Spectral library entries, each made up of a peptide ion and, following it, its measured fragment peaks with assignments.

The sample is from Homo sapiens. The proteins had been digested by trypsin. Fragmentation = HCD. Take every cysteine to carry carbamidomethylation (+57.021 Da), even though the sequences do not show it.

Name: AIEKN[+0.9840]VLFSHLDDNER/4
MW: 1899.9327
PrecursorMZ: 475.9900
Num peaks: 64
110.071 27 imm. H
120.081 24 imm. F
129.066 9
129.102 34
136.076 18
175.119 19 y1+
185.165 14 internal-VL-CO
186.123 17
199.071 9
213.160 4 internal-VL
214.118 7
216.098 33
223.155 4 internal-HL-CO
225.097 16 internal-SH
233.164 10
239.094 10
251.149 5 internal-HL
295.100 6
297.668 4
299.062 4
306.179 13
314.692 26
315.165 7
325.188 7
342.214 4
354.155 9
369.122 12
372.166 19 y6-H2O++
388.150 17
413.280 6
418.203 30 y3+
426.232 4
443.259 5
449.704 100 y7++
459.225 8
485.250 4 internal-LFSH
487.217 12
493.222 43 y8++
529.602 9
529.936 13 y13+++
533.234 22 y4+
539.295 9
540.288 14
549.235 4
557.304 29 b5+
557.749 10 y9-H2O++
558.321 6
562.627 8
566.754 98 y9++
594.963 4
600.639 5
600.974 9
623.296 42 y10++
639.347 18 b6-NH3+
648.256 65 y5+
656.372 60 b6+
699.296 5
729.851 17
761.341 76 y6+
793.905 4
794.406 9 y13++
898.394 20 y7+
985.431 19 y8+
1132.505 10 y9+
Reliability: 99%

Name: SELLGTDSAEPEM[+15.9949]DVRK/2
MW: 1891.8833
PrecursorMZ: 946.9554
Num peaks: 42
125.605 5
126.153 4
151.342 5
153.746 6
217.085 57 b2+
294.953 7
303.217 10 y2+
310.373 7
330.169 97 b3+
346.534 7
367.235 7
372.998 9
373.157 7
387.194 10 internal-LGTD
402.286 42 y3+
438.240 10
489.244 8
500.275 9 b5+
568.412 10
589.787 11
624.753 10
640.337 10
697.325 10 y12++
725.836 46 y13++
782.370 15 y14++
782.881 11
814.413 12
826.452 27 y7-CH4SO+
838.919 16 y15++
857.273 9
890.447 100 y7+
891.168 9
905.949 11
914.956 73 prec-CH4SO++
938.450 33 prec-NH3++
1019.493 35 y8+
1090.535 13 y9+
1114.586 12
1177.550 34 y10+
1386.669 12 y13-CH4SO+
1450.664 38 y13+
1451.666 39 y13+ iso1
Reliability: 99%

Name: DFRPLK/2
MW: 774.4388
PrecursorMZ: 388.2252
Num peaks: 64
112.088 3 imm. R-NH3
115.087 4
120.081 11 imm. F
129.103 44 y1-H2O+
130.066 2
130.087 50 y1-NH3+
147.113 47 y1+
157.109 2
175.087 5
183.150 8 internal-PL-CO
210.106 7
211.145 5 internal-PL
217.098 3
229.155 2
235.108 50 a2+
243.663 7
244.635 2
254.163 3 internal-RP
257.180 2 y4++
258.633 2 b4++
260.198 7 y2+
263.104 4 b2+
282.157 2
287.151 16
301.177 15
304.177 12 internal-FR
322.200 4 y5-NH3++
330.714 100 y5++
335.707 8
339.251 7
357.251 20 y3+
357.720 2
367.247 2 internal-RPL
368.231 2
379.222 3 prec-H2O++
379.715 7 prec-NH3++
384.167 3
385.258 5
391.209 6 a3+
401.192 2 b3-H2O+
401.234 2 internal-FRP
402.178 4 b3-NH3+
419.204 61 b3+
429.226 3
486.320 30
495.341 9 y4-H2O+
496.327 14 y4-NH3+
499.233 3 b4-NH3+
513.352 32 y4+
514.309 34
515.322 11
516.258 14 b4+
531.340 4
532.327 11
534.265 2
589.356 4
601.347 69 a5+
629.342 60 b5+
643.397 2 y5-NH3+
646.370 6
647.354 15
660.419 8 y5+
670.404 3
704.386 2
Reliability: 98%

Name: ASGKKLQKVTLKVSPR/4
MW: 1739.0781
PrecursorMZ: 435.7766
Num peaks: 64
113.071 4
129.102 82
131.082 17 a2+
159.076 12 b2+
175.119 12 y1+
186.124 11 internal-GK
187.143 5
229.639 8 y4++
242.186 5 internal-KL
255.145 5 y2-NH3+
272.171 21 y2+
285.173 5 y5-NH3++
293.687 11 y5++
350.229 4 y6++
359.203 68 y3+
385.747 4
396.259 7 y14++++
400.753 10 y7++
404.600 6
413.514 5
413.762 6
418.017 52 y15++++
418.268 28 y15++++ iso1
420.514 10
421.266 5 b8++
427.016 7
428.278 14 b12+++
431.273 16 prec-H2O++++
431.523 12 prec-NH3++++
437.622 5
440.261 4 y4-H2O+
442.300 6 internal-KVTL
450.287 10 y8++
451.970 6
455.299 8
458.272 99 y4+
461.300 10 b13+++
461.794 4 b9-H2O++
466.304 9 y12+++
470.804 5 b9++
498.831 5
509.003 8 y13+++
512.317 4 b10-H2O++
514.334 14 y9++
521.324 7 b10++
522.005 4
528.010 72 y14+++
542.348 12
551.018 9
557.021 100 y15+++
560.348 11
562.880 8
563.872 8
568.860 5 b11-H2O++
569.354 8 b11-NH3++
577.866 18 b11++
586.367 34 y5+
606.396 13
634.906 18 y11++
641.913 12 b12++
698.952 27 y12++
800.498 20 y7+
811.541 5
899.570 6 y8+
Reliability: 99%

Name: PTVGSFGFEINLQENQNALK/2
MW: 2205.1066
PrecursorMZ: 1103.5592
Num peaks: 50
106.866 16
113.397 17
116.374 17
120.079 18 imm. F
127.794 17
163.511 16
171.111 21 a2+
181.096 51 b2-H2O+
190.223 20
199.106 58 b2+
206.116 20
214.076 17
280.164 23 b3-H2O+
308.862 18
310.382 29
330.672 18
355.196 21 b4+
385.993 18
394.787 20
463.321 18
475.490 19
508.410 24
571.282 24 b6-H2O+
624.666 22
662.834 24
687.376 28 y6+
690.163 19
755.005 20
776.403 21
807.887 34
816.419 39 y7+
889.292 40
914.427 19
927.455 38 y8-NH3+
930.009 32
944.478 34 y8+
959.558 30
1035.522 32 b10+
1044.282 32
1057.571 32 y9+
1165.331 34
1171.596 100 y10+
1184.238 22
1284.706 61 y11+
1285.686 32
1413.736 81 y12+
1523.883 23
1561.833 39
1587.690 31
1617.800 85 y14+
Reliability: 99%